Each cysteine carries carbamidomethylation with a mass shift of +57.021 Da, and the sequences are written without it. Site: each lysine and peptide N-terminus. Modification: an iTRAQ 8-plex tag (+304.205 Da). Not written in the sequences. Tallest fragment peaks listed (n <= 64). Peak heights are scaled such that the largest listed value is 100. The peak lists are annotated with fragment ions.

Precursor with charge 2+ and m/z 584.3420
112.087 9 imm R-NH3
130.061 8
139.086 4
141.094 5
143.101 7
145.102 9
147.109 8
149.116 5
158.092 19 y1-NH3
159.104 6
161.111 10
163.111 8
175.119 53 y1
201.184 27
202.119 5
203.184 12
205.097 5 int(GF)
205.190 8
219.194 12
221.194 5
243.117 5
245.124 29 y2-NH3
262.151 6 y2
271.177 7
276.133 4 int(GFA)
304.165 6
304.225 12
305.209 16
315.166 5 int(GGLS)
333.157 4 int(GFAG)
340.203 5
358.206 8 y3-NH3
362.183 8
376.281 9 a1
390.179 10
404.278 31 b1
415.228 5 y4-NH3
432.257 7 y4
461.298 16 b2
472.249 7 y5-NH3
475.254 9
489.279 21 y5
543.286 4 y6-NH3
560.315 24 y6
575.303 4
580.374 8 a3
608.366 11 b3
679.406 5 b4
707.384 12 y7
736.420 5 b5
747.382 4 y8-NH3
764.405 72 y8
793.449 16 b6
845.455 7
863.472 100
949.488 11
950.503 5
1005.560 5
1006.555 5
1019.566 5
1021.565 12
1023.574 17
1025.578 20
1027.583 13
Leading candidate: VGFAGGLSR
Estimated probability: 99%
Mods: only the fixed ones | Calculated monoisotopic mass: 1166.6715 Da | Source protein: Uncharacterized protein (PHATRDRAFT_45624, B7FYB3) | Location: 101-109 | Neutral mass: 1166.669 Da | Order not fixed by the main ion series: none

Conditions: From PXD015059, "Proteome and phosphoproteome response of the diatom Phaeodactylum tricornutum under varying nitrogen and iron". Organism of origin: Phaeodactylum tricornutum. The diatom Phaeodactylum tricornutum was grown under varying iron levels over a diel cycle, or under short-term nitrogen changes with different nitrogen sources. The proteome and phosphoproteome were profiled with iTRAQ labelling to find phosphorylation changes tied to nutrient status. Experimental condition: material: cells. Digestion of the proteins employed trypsin. The instrument was LTQ Orbitrap Velos.